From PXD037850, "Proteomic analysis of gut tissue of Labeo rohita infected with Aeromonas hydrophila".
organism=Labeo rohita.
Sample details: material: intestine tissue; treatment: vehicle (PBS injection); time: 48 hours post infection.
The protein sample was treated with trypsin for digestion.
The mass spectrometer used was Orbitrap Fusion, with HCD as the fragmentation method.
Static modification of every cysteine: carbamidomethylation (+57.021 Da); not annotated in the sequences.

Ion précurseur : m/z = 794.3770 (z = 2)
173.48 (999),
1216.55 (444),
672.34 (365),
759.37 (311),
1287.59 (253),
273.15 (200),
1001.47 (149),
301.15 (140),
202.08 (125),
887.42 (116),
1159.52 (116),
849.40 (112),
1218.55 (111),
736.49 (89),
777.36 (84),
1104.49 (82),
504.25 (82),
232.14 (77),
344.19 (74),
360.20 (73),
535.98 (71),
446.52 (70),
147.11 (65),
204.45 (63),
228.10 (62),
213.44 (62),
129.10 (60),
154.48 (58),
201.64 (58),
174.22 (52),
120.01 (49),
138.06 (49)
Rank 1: SGGVAGGTNQSPAGSGAGR
Assignment confidence: 99%
Modified residues: none
Formula: C61H102N24O26
Calculated mass: 1586.7397 Da
Intensity explained: 52%
Bonds covered: 11 of 18
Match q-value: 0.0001
Observed mass: 1586.739 Da
Stretches of unproven order: S1-G3, G7-T8, P12-A13, G14-S15, G16-A17, G18-R19
Labelled peaks:
173.48 (999) [unknown],
1216.55 (444) [y14],
672.34 (365) [y8],
759.37 (311) [y9],
1287.59 (253) [y15],
273.15 (200) [a4],
1001.47 (149) [y11],
301.15 (140) [b4],
202.08 (125) [b3],
887.42 (116) [y10],
1159.52 (116) [y13],
849.40 (112) [unknown],
1218.55 (111) [unknown],
736.49 (89) [unknown],
777.36 (84) [unknown],
1104.49 (82) [unknown],
504.25 (82) [y6],
232.14 (77) [y2],
344.19 (74) [unknown],
360.20 (73) [y4],
535.98 (71) [unknown],
446.52 (70) [unknown],
147.11 (65) [unknown],
204.45 (63) [unknown],
228.10 (62) [unknown],
213.44 (62) [unknown],
129.10 (60) [unknown],
154.48 (58) [unknown],
201.64 (58) [unknown],
174.22 (52) [unknown],
120.01 (49) [unknown],
138.06 (49) [unknown]